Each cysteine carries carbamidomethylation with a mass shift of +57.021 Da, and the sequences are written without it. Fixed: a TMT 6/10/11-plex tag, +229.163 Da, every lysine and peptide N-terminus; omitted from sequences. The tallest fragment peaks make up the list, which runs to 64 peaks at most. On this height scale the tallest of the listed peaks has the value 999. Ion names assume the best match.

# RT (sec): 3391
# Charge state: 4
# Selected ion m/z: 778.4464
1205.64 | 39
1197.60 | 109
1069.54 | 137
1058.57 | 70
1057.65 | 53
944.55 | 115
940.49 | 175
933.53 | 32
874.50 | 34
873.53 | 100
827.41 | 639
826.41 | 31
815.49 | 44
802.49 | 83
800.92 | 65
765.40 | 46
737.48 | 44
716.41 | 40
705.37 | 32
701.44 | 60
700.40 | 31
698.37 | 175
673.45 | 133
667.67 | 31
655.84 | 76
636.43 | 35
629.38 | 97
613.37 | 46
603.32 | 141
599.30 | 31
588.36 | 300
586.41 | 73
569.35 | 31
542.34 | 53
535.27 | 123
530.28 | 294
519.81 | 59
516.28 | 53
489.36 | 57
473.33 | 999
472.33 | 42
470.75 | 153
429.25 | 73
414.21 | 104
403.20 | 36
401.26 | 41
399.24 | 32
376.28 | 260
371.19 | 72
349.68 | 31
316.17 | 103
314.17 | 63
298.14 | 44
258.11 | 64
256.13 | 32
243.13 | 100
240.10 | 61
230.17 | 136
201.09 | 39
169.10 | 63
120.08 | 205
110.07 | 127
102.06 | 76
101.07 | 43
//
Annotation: imm Q (101.07); imm E (102.06); imm F (120.08); int(PA) (169.10); int(AE) (201.09); cleaved tag (230.17); int(EQ-18) (240.10); int(EL) (243.13); int(EQ) (258.11); int(PAE) (298.14); int(AEL) (314.17); int(LEQ) (371.19); y1 (376.28); y2 (473.33); b3 (530.28); y3 (586.41); y4 (673.45); b5 (698.37); y5 (802.49); b6 (827.41); y6 (873.53); b7 (940.49); y7 (944.55); y8 (1057.65); b8 (1069.54); b9 (1197.60)
Best match: NADPAELEQIVLSP[Oxidation]AFILAAESLPK, probability 0.35

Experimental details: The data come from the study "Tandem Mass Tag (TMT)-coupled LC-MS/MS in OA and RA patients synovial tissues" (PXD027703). The material is from Homo sapiens. Quantitative proteomics comparing synovial tissue from rheumatoid arthritis and osteoarthritis patients undergoing joint replacement. Patient samples were pooled into three groups per disease, TMT-labelled, combined into one multiplex and fractionated by high pH reversed phase; each run is one fraction of the mixed sample. Sample details: run type: fraction series; material: synovial tissue; mixed groups: rheumatoid arthritis pools and osteoarthritis pools; extract: high pH reversed-phase peptide fraction. The digesting enzyme was trypsin. Peptides were fragmented with HCD and the spectra were recorded on Q Exactive.